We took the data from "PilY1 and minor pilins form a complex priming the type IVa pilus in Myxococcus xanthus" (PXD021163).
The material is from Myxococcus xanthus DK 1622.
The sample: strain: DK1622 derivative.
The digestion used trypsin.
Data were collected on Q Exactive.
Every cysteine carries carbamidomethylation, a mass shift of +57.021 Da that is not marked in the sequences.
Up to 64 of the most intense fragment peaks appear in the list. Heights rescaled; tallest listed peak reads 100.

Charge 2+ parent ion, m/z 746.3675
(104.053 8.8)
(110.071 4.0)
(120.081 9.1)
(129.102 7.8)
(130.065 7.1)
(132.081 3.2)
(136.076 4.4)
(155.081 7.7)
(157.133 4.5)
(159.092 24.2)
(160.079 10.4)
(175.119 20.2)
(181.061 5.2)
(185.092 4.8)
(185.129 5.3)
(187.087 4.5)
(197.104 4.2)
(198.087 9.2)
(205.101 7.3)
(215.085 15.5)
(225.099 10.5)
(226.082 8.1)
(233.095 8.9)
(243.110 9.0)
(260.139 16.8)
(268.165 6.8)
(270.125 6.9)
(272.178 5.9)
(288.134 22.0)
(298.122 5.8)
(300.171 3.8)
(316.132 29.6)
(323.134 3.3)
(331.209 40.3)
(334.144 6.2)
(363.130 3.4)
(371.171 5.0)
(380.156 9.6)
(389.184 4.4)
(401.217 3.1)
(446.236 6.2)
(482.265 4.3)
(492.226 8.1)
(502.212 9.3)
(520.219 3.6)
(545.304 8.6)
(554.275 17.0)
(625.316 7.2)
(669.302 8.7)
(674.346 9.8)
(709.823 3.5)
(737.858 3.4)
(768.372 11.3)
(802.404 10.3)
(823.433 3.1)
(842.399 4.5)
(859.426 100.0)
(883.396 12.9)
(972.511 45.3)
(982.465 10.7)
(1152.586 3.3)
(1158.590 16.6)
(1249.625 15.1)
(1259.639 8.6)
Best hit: MTTWLGQEVDGVR
Assignment confidence: 0.99
Modifications: none | Formula: C64H102N18O21S | Error: +1.1 ppm | Explained intensity: 65% | Bonds covered: 10 of 12 | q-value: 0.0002 | Source protein: S-adenosyl-L-methionine: L-methionine S-methyltransferase (MXAN_1123, Q1DD90) | Location: 957-969 | Taxon: Myxococcus xanthus | Observed mass: 1490.720 Da | Residues whose order the peaks leave open: M1-T2, G11-V12
Assignments: {"M immonium": 104.053, "W immonium": 159.092, "y1": 175.119, "a2": 205.101, "b2-H2O": 215.085, "b2": 233.095, "internal TW-CO": 260.139, "internal TW-H2O": 270.125, "internal WL-CO": 272.178, "internal TW": 288.134, "internal WL": 300.171, "b3-H2O": 316.132, "y3": 331.209, "b3": 334.144, "internal TTW-H2O": 371.171, "internal TTW": 389.184, "internal TWL": 401.217, "y4": 446.236, "a4": 492.226, "b4-H2O": 502.212, "b4": 520.219, "y5": 545.304, "y6": 674.346, "precursor-NH3^2": 737.858, "y7": 802.404, "y8-NH3": 842.399, "y8": 859.426, "y9": 972.511, "y10": 1158.590, "y11": 1259.639}